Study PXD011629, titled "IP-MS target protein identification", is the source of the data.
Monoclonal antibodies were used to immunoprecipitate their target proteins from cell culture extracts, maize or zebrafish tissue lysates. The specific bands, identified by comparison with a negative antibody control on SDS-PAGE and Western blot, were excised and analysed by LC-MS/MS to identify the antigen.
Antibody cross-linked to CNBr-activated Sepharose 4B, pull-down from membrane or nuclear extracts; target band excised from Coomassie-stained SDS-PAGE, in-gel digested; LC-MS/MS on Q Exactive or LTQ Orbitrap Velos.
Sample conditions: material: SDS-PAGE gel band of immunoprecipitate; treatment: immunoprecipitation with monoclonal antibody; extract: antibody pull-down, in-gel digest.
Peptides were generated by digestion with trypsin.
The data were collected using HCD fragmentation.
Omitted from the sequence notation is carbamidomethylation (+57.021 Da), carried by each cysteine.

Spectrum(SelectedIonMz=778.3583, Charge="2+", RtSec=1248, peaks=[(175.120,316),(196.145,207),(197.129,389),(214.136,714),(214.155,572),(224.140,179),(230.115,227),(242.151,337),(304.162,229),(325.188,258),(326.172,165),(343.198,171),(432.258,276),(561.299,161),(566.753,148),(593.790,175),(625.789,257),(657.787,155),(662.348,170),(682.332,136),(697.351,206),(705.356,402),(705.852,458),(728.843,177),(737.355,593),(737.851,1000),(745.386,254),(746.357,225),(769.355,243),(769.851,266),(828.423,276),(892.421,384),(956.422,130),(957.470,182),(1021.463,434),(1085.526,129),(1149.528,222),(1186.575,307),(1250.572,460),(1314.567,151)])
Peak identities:
- 175.120: y1 +R
- 304.162: y2 +E
- 432.258: y3 +K
- 561.299: y4 +E
- 662.348: y5 +T
- 956.422: y7 +M(+15.99)M(+15.99)
- 1314.567: y10 +TQE
- 657.787: y10^2
- 242.151: b2 +QL
- 343.198: b3 +T
- 745.386: y6-CH4SO
- 892.421: y7-CH4SO
- 1021.463: y8-CH4SO
- 1149.528: y9-CH4SO
- 1250.572: y10-CH4SO
- 625.789: y10-CH4SO^2
- 224.140: b2-H2O
- 325.188: b3-H2O
- 326.172: b3-NH3
- 214.155: a2
- 746.357: parent-CH4SO^2
- 769.355: parent-H2O^2
- 769.851: parent-NH3^2
Interpretation: QLTQEM(+15.99)M(+15.99)TEKER
Confidence: 99%
Elemental formula: C61H106N18O25S2
Precursor mass error: +0.2 ppm
Bond coverage: 8 of 11
From protein: Kinectin (KTN1, Q86UP2)
Position in protein: 357-368
Taxon: Homo sapiens
Observed mass: 1554.702 Da
Stretches of unproven order: Q1-L2, Q4-E5